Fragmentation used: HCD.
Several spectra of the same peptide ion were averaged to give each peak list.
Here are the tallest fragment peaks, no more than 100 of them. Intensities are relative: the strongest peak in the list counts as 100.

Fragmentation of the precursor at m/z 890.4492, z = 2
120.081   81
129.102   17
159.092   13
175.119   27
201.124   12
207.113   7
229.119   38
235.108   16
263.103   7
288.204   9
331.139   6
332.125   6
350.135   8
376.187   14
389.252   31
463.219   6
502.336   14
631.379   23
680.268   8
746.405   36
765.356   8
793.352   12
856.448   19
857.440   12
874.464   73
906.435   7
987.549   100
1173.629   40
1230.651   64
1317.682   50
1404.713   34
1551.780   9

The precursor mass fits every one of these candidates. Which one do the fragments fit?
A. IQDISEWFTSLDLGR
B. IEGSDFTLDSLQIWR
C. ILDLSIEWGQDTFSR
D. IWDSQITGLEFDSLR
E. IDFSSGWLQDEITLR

Choose E, IDFSSGWLQDEITLR. In terms of matched b and y ions, the counts are 1 for A, 1 for B, 1 for C, 2 for D and 18 for E.

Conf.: 0.99
Matched peaks: 120.08: F immonium | 159.09: W immonium | 175.12: y1 | 201.12: a2 | 207.11: int(FS-CO) | 229.12: b2 | 235.11: int(FS) | 263.10: int(DF) | 288.20: y2 | 331.14: int(SGW) | 332.13: int(DFS-H2O) | 350.14: int(DFS) | 376.19: b3 | 389.25: y3 | 463.22: b4 | 502.34: y4 | 631.38: y5 | 746.41: y6 | 765.36: a7 | 793.35: b7 | 856.45: y7-H2O | 857.44: y7-NH3 | 874.46: y7 | 906.44: b8 | 987.55: y8 | 1173.63: y9 | 1230.65: y10 | 1317.68: y11 | 1404.71: y12 | 1551.78: y13